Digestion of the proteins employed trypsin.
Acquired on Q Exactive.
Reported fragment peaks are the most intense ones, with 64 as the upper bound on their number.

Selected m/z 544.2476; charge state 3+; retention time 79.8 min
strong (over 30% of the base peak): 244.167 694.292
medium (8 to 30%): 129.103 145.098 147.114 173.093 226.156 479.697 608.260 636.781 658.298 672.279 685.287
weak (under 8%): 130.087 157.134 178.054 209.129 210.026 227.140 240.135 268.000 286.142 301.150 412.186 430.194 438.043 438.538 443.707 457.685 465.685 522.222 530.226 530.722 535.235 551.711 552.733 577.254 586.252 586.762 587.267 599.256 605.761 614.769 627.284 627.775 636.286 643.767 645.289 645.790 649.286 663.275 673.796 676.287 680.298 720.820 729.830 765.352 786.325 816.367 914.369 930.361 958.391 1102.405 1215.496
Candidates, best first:
1) TALGDISFDEKGDPK + a calcium ion in place of two protons (+37.947 Da) (site open): 0.90
Precursor neutral mass: 1629.721 Da
Labelled peaks: 244.167 (y2+), 694.292 (b13++), 129.103 (y1-H2O+), 147.114 (y1+), 145.098 (a2+), 608.260 (b11++), 226.156 (y2-H2O+), 173.093 (b2+), 685.287 (b13-H2O++), 636.781 (b12++), 729.830 (y13++), 627.775 (b12-H2O++), 130.087 (y1-NH3+), 430.194 (internal EKGD), 958.391 (b9+), 599.256 (b11-H2O++), 720.820 (y13-H2O++), 301.150 (internal KGD), 227.140 (y2-NH3+), 530.722 (y9++), 765.352 (y14++), 587.267 (y10++), 286.142 (internal LGD)